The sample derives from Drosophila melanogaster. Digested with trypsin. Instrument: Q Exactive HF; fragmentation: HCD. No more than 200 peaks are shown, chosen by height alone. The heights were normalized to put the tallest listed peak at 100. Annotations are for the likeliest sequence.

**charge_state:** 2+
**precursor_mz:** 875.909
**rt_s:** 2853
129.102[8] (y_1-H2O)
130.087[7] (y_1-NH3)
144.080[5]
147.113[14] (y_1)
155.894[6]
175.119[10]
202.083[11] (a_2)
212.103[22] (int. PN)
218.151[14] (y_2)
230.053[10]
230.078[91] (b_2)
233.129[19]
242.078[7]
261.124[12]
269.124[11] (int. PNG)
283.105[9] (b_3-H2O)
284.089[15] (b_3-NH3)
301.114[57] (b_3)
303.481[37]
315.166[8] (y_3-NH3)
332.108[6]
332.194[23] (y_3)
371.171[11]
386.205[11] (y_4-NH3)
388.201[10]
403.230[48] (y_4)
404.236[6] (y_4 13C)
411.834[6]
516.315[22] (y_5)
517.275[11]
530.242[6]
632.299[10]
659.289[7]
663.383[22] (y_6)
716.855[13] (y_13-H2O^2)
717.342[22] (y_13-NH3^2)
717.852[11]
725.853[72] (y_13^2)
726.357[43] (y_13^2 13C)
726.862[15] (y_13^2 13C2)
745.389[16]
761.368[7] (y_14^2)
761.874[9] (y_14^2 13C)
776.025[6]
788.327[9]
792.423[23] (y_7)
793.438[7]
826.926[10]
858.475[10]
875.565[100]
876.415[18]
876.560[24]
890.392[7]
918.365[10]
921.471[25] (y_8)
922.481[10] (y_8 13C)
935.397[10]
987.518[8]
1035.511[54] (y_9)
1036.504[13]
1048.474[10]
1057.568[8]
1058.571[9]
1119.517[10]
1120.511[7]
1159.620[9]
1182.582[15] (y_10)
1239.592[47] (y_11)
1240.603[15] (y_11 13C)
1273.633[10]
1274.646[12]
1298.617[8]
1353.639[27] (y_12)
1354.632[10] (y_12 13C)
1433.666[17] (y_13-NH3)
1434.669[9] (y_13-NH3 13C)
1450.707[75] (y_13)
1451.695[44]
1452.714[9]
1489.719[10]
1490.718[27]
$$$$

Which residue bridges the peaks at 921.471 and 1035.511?
The interval measures 114.040 and matches asparagine (N), residue mass 114.043.

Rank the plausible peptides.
{"NDAPNGFNEEFIANAK": "99%"}

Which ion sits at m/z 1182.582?
Identity of m/z 1182.582: y_10 - the last 10 residues (FNEEFIANAK), charge 1+.